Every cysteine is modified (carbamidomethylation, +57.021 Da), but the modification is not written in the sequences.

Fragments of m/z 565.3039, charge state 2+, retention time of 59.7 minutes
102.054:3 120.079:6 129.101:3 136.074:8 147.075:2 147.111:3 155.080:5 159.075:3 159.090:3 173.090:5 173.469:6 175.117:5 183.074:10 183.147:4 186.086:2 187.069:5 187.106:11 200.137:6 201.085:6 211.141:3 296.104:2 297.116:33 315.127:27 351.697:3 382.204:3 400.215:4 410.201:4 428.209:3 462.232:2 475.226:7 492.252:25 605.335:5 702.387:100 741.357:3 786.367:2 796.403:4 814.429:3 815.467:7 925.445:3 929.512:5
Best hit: EANLPLPGYR
Estimated probability: 0.99
PTMs: none; Chemical formula: C51H80N14O15; Intensity explained: 80%; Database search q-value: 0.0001; Measured neutral mass: 1128.593 Da
Peak labels:
| m/z | ion |
|---|---|
| 702.39 | y6 |
| 297.12 | b3-H2O |
| 315.13 | b3 |
| 492.25 | y4 |
| 183.07 | b2-H2O |
| 136.07 | immonium Y |
| 475.23 | y4-NH3 |
| 815.47 | y7 |
| 201.09 | b2 |
| 929.51 | y8 |
| 173.09 | a2 |
| 175.12 | y1 |
| 605.34 | y5 |
| 155.08 | int(PG) |
| 183.15 | int(LP-CO) |
| 400.22 | a4 |
| 410.20 | b4-H2O |
| 102.05 | a1 |
| 211.14 | int(LP) |
| 428.21 | b4 |
| 351.70 | y6^2 |
| 186.09 | int(AN) |

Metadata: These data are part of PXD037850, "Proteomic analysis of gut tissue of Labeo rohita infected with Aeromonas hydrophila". The specimen is from Labeo rohita. Sample details: material: intestine tissue; treatment: vehicle (PBS injection); time: 48 hours post infection. Digestion was done with trypsin. Tandem mass spectra were obtained on Orbitrap Fusion by means of HCD fragmentation.